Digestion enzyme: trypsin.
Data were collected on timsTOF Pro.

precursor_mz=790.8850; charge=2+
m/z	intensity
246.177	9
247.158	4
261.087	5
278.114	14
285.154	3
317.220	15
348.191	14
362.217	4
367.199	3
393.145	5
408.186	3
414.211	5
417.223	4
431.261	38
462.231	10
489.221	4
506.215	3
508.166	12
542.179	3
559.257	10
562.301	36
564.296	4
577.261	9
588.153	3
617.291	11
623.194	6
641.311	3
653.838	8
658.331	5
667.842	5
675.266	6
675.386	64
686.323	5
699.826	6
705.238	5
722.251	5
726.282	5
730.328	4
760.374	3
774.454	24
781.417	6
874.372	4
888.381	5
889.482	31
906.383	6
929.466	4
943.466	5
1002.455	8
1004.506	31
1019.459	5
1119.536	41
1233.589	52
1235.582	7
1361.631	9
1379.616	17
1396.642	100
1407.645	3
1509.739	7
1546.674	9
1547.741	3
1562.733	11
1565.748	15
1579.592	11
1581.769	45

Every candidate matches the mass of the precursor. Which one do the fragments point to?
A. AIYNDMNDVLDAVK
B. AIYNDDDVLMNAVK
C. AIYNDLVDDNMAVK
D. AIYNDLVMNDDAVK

It is B, AIYNDDDVLMNAVK. Counting the matched b and y ions gives 11 for A, 17 for B, 13 for C and 11 for D.

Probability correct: 0.99
Fragment ions: 1396.642 y12 | 675.386 y6 | 1233.589 y11 | 1119.536 y10 | 431.261 y4 | 562.301 y5 | 1004.506 y9 | 889.482 y8 | 774.454 y7 | 1379.616 y12-17 | 317.220 y3 | 278.114 internal YN | 348.191 b3 | 508.166 internal YNDD | 617.291 y11^2 | 462.231 b4 | 559.257 b5-18 | 577.261 b5 | 1509.739 y13 | 906.383 b8 | 675.266 b6-17 | 1019.459 b9 | 888.381 b8-18 | 285.154 internal NAV